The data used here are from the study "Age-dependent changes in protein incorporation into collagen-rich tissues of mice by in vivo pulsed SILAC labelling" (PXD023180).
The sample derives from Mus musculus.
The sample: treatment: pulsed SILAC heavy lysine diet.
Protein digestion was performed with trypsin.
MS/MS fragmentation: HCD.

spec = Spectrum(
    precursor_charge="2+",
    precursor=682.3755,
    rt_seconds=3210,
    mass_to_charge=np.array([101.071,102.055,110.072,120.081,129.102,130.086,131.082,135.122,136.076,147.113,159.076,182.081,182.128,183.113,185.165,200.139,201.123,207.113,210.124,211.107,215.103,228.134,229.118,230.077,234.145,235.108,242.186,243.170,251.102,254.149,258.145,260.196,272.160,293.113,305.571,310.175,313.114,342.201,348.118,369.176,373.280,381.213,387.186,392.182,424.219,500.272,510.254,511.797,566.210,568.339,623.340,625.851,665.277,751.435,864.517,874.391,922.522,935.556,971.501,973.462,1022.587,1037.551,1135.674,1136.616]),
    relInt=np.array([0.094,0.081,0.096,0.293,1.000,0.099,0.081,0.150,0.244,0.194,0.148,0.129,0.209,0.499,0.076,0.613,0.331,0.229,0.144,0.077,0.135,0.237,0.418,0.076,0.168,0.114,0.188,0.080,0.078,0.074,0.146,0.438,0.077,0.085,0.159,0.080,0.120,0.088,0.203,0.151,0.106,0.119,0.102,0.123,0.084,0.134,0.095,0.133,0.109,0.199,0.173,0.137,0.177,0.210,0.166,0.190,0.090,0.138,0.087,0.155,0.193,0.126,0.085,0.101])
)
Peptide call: QVVDSAYEVIKL - fairly confident, 90%
Elemental formula: C62H102N14O20
Theoretical neutral mass: 1362.7395 Da
Share of listed intensity explained: 30%
Backbone bonds with an ion: 5 of 11
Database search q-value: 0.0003
Protein: L-lactate dehydrogenase A chain (Ldha, P06151)
Location: 233-244
Precursor neutral mass: 1362.736 Da
Cleavage: one end was not made by the enzyme
Assigned peaks: a2 = 200.14 | y2 = 260.20 | imm. Y = 136.08 | b2 = 228.13 | b8-18 = 874.39 | y2-18 = 242.19 | b9-18 = 973.46 | b2-18 = 210.12 | y9 = 1037.55 | int YEV = 392.18 | y3 = 373.28 | y10 = 1136.62 | a1 = 101.07 | y8 = 922.52 | int EVI = 342.20 | b4-18 = 424.22 | imm. E = 102.06 | y2-17 = 243.17 | b3-17 = 310.18 | b2-17 = 211.11